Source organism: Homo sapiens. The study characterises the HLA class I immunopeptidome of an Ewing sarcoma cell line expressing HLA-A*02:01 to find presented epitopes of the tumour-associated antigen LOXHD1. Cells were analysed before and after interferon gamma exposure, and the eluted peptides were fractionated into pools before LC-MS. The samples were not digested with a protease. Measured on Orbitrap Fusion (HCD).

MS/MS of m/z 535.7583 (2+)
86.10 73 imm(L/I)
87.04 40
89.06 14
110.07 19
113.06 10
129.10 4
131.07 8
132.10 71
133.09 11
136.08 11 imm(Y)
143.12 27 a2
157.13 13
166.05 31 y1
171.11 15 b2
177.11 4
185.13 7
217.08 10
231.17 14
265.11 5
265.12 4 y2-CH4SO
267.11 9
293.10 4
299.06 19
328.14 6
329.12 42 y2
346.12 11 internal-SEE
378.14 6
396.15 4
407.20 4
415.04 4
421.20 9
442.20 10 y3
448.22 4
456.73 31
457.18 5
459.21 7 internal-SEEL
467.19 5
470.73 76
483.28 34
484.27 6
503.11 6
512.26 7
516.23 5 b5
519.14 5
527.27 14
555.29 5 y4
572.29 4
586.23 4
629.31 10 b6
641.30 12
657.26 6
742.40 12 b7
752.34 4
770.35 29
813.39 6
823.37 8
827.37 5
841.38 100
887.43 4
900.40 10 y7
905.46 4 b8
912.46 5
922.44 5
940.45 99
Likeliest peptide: AVSEELIYM(+15.99), likely, 65%; else VATEDLIYM(+15.99), unlikely, 30%
More than one sequence is compatible with the scan.
Observed mass: 1069.502 Da